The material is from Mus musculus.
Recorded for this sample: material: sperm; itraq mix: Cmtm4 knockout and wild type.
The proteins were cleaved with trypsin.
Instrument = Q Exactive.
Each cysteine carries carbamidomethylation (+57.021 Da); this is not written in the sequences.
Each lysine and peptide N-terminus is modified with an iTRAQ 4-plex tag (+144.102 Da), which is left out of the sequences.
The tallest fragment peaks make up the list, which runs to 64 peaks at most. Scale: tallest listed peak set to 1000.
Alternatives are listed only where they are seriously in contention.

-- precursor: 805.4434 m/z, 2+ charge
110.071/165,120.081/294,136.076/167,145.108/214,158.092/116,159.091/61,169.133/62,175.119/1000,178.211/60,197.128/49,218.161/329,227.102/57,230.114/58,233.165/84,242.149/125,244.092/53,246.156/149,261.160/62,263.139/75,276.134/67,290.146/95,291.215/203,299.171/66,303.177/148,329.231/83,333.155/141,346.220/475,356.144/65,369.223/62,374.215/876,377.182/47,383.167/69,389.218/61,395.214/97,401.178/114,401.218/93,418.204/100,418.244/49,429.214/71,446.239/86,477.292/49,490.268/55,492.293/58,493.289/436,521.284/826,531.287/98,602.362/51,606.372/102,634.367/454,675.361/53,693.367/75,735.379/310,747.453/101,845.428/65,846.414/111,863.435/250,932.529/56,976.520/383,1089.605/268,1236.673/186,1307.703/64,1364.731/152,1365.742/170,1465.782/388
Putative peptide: TGAFLLQGFIQDR - near certain
Monoisotopic mass: 1608.8746 Da
Backbone bonds with an ion: 12 of 12
Order not shown by the fragments: none
Explained peaks: 120.081 imm. F | 145.108 tag ion | 158.092 y1-NH3+ | 175.119 y1+ | 218.161 a1+ | 233.165 FL-CO internal | 242.149 LQ internal | 244.092 QD internal | 246.156 b1+ | 261.160 FL internal | 276.134 GAF internal | 290.146 y2+ | 299.171 LQG internal | 303.177 b2+ | 333.155 QGF internal | 346.220 a3+ | 374.215 b3+ | 389.218 FIQ internal | 401.178 y3-NH3+ | 418.204 y3+ | 446.239 LQGF internal | 493.289 a4+ | 521.284 b4+ | 531.287 y4+ | 606.372 a5+ | 634.367 b5+ | 735.379 y6+ | 747.453 b6+ | 845.428 y7-H2O+ | 846.414 y7-NH3+ | 863.435 y7+ | 932.529 b8+ | 976.520 y8+ | 1089.605 y9+ | 1236.673 y10+ | 1307.703 y11+ | 1364.731 y12+ | 1365.742 y12+ M+1